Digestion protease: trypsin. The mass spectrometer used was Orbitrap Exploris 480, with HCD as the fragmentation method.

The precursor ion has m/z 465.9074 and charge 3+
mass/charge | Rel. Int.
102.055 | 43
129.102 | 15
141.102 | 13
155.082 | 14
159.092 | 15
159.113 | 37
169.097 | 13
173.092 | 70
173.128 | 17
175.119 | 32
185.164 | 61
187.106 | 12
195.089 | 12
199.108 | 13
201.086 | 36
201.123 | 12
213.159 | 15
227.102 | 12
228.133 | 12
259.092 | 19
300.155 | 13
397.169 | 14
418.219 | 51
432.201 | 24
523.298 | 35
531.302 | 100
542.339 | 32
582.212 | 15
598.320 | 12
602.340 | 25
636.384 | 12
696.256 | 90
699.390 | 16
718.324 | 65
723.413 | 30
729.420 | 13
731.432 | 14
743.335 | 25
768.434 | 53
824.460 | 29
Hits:
#1 AEEELTSLGYRK - 90%
Elemental formula: C60H98N16O22 | Monoisotopic mass: 1394.7042 Da | Residues whose order the peaks leave open: A1-E2, E3-L5, G9-K12
Ion assignments:
523.298	y4
636.384	y5 +L
723.413	y6 +S
824.460	y7 +T
598.320	y10++ +EEL
201.086	b2 +AE
129.102	y1-H2O
173.092	a2
102.055	imm. E
Looks chimeric with: GHEEENPALGWR [z=3] - y1 175.119, b2 195.089, y3 418.219, y4 531.302, b5 582.212, y5 602.340, b6 696.256, y6 699.390